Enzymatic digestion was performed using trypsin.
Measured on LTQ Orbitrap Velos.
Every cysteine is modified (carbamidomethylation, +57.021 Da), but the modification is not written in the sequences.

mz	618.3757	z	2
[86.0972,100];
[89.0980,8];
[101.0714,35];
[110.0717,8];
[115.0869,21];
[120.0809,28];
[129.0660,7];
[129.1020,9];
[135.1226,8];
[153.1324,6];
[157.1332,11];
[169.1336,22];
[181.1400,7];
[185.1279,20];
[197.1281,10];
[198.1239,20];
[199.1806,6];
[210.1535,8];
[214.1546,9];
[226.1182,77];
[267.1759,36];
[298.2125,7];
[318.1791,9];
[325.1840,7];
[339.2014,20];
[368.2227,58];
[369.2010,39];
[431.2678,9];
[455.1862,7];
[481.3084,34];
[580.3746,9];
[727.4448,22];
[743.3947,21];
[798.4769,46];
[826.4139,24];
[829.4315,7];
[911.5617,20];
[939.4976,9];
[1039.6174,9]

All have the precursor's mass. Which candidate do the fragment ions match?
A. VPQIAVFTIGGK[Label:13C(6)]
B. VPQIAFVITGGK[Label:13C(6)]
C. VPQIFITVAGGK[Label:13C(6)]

The answer is B. b and y ions matched: 10 for A, 12 for B and 8 for C.

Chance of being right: 0.99
Identified fragments:
  86.0972 immonium L/I
  101.0714 immonium Q
  120.0809 immonium F
  135.1226 y(1)-H2O
  153.1324 y(1)
  157.1332 int. IA-CO
  169.1336 a(2)
  185.1279 int. IA
  197.1281 b(2)
  198.1239 int. PQ-CO
  210.1535 y(2)
  226.1182 int. PQ
  267.1759 y(3)
  318.1791 int. AFV
  325.1840 b(3)
  339.2014 int. PQI
  368.2227 y(4)
  481.3084 y(5)
  580.3746 y(6)
  727.4448 y(7)
  798.4769 y(8)
  911.5617 y(9)
  1039.6174 y(10)